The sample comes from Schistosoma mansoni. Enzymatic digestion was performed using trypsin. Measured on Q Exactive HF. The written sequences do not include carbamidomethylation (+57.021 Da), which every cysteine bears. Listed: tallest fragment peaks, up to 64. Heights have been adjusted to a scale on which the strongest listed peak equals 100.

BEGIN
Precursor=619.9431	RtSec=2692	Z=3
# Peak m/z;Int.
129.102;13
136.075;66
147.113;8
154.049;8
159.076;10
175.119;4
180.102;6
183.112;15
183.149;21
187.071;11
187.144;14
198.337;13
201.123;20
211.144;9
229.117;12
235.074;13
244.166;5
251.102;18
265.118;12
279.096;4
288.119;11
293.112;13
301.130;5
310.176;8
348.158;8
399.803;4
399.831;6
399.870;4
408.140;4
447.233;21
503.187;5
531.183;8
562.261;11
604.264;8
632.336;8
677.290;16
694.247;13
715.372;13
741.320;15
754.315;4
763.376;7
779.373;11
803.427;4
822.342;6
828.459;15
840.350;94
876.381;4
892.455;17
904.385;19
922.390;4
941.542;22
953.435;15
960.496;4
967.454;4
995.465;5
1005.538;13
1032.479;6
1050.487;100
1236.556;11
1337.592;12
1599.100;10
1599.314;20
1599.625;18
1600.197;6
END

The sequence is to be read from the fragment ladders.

The precursor m/z of 619.9431 at charge 3+ translates to a neutral mass of 1856.807 Da.

y series read C-terminus first; origin at water plus a proton (19.018):
y1 147.113: +128.095 = K
y2 310.176: +163.063 = Y
y3 447.233: +137.057 = H
y4 562.261: +115.028 = D
y5 677.290: +115.029 = D
y6 840.350: +163.060 = Y
y7 953.435: +113.085 = L/I
y8 1050.487: +97.052 = P
y ion 1236.556: +186.069 = possibly W, or A + D, or E + G
y ion 1337.592: +101.036 = T
The gap from the last y ion to the whole peptide (MH+) is 520.22, which corresponds to residues not identified by this step

Result: <gap 520.22>T<gap 186.069>PLYDDHYK, incomplete where a mass is shown. L = Leu or Ile.

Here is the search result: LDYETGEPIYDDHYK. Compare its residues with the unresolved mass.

The gap of 520.22 is LDYE, calculated 520.217.
The gap of 186.069 is GE, calculated 186.064.
Total: 1856.810 Da calculated, 1856.807 Da from the precursor.

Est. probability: 0.99
Fragment annotation:
* 129.102 = y1-H2O
* 136.075 = imm. Y
* 147.113 = y1
* 159.076 = internal-TG
* 183.149 = internal-PI-CO
* 187.071 = internal-GE
* 201.123 = a2
* 211.144 = internal-PI
* 229.117 = b2
* 251.102 = internal-DY-CO
* 265.118 = internal-YE-CO
* 279.096 = internal-DY
* 288.119 = internal-ETG
* 293.112 = internal-YE
* 301.130 = internal-HY
* 310.176 = y2
* 408.140 = internal-DYE
* 447.233 = y3
* 531.183 = internal-YDDH
* 562.261 = y4
* 604.264 = b5-H2O
* 677.290 = y5
* 741.320 = internal-PIYDDH
* 822.342 = y6-H2O
* 840.350 = y6
* 953.435 = y7
* 1032.479 = y8-H2O
* 1050.487 = y8
* 1236.556 = y10
* 1337.592 = y11